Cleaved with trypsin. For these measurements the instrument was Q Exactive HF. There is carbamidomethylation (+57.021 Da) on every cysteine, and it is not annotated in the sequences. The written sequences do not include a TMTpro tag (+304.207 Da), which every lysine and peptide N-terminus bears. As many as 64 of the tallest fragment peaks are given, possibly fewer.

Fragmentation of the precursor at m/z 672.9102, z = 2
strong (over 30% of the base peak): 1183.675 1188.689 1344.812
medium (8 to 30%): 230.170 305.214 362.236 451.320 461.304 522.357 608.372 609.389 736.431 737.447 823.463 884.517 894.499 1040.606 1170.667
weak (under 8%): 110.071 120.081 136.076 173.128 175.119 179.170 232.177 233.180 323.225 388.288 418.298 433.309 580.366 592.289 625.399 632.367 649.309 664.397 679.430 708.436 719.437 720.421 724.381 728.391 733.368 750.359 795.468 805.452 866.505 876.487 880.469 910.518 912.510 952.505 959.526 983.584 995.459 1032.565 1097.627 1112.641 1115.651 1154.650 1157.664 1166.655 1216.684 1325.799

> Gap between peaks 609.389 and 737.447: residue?
The gap is 128.058, which matches glutamine (Q), residue mass 128.059.

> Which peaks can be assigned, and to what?
* 1344.812 = p
* 609.389 = y3
* 736.431 = b4
* 451.320 = y1
* 461.304 = b2
* 884.517 = y5
* 823.463 = b5
* 608.372 = b3
* 362.236 = b1
* 737.447 = y4
* 894.499 = b6
* 522.357 = y2
* 305.214 = whole tag
* 433.309 = a2
* 708.436 = a4
* 983.584 = y6
* 720.421 = y4-NH3
* 866.505 = y5-H2O
* 876.487 = b6-H2O
* 805.452 = b5-H2O
* 795.468 = a5
* 664.397 = p-NH3^2
* 120.081 = Imm-F
* 719.437 = y4-H2O

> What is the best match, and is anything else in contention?
GVFQSAK - high, 99%

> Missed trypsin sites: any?
No.

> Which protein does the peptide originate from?
Cytochrome c oxidase subunit 6C-2 (Cox6c2, P11951), residues 70 to 76.